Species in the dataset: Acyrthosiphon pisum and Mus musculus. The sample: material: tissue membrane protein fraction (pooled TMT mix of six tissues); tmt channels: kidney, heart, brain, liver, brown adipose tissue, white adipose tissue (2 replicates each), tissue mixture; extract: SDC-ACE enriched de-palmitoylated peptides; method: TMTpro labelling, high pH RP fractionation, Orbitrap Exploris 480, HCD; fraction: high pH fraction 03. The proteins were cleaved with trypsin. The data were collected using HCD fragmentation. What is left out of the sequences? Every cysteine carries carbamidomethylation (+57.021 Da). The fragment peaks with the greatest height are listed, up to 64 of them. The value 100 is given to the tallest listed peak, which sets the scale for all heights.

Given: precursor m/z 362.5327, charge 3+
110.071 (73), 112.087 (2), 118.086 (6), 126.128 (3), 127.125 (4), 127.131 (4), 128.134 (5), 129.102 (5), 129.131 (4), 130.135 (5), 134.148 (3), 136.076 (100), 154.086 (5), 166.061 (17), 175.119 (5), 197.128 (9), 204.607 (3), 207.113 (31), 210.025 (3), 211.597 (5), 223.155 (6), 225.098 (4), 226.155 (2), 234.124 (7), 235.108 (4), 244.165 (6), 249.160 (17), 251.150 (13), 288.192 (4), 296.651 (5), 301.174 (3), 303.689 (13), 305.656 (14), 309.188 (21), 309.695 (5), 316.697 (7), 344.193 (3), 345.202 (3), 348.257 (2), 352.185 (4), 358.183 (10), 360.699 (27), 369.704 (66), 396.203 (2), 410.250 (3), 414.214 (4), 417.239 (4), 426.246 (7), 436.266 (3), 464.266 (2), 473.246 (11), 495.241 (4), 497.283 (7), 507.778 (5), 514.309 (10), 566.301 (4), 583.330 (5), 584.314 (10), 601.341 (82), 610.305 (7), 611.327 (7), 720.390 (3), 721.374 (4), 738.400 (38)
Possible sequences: {"AYIHSNRPK": "99%"}
Modified residues: none; Chemical formula: C48H76N16O13; Monoisotopic mass: 1084.5778 Da; Cleavages seen: 6 of 8; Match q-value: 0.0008; Protein match: Protein odr-4 homolog (Odr4, Q4PJX1); Location: 288-296; Species: Mus musculus
Matched peaks:
H immonium	110.071
R-NH3 immonium	112.087
y1-H2O	129.102
Y immonium	136.076
a2	207.113
int IH-CO	223.155
int HS	225.098
y2-H2O	226.155
b4-H2O^2	234.124
b2	235.108
y2	244.165
int IH	251.150
y5^2	301.174
int SNR	358.183
y6-H2O^2	360.699
y6^2	369.704
int YIH	414.214
y7-H2O^2	417.239
y7^2	426.246
int HSNR	495.241
y4-NH3	497.283
y8^2	507.778
y4	514.309
y5-H2O	583.330
y5-NH3	584.314
y5	601.341
y6-H2O	720.390
y6-NH3	721.374
y6	738.400